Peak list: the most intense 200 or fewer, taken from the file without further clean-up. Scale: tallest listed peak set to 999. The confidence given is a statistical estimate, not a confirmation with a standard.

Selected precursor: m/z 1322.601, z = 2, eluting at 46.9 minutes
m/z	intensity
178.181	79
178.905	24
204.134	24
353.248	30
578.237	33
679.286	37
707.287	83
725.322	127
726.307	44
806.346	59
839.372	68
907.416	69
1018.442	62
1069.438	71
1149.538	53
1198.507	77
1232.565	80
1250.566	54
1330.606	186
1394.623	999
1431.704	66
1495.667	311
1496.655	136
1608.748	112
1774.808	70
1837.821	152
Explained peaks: y(2) (204.134), y(7) (725.322), y(8) (839.372), y(11) (1198.507), y(13) (1394.623), y(14) (1495.667), y(15) (1608.748), b(5) (578.237), b(6) (707.287), b(7) (806.346), b(8) (907.416), b(10) (1149.538), b(11) (1250.566), b(9)-H2O (1018.442), b(11)-H2O (1232.565)
Plausible peptides:
1) EVYEGEVTELTPVETENPM[Oxidation]GGYGK (confidence 90%)
Modified residues: oxidation on M19
Chemical formula: C114H174N26O44S
Theoretical neutral mass: 2643.1898 Da
Explained intensity: 71%
Bond coverage: 11 of 23
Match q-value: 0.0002
Source protein: RuvB-like helicase 1 (pont, Q9VH07)
Species: Drosophila melanogaster

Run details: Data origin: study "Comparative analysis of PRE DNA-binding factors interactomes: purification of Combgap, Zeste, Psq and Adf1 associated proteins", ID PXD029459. Sample from Drosophila melanogaster. Protease for the digest: trypsin. MS/MS acquired on Orbitrap Fusion Lumos.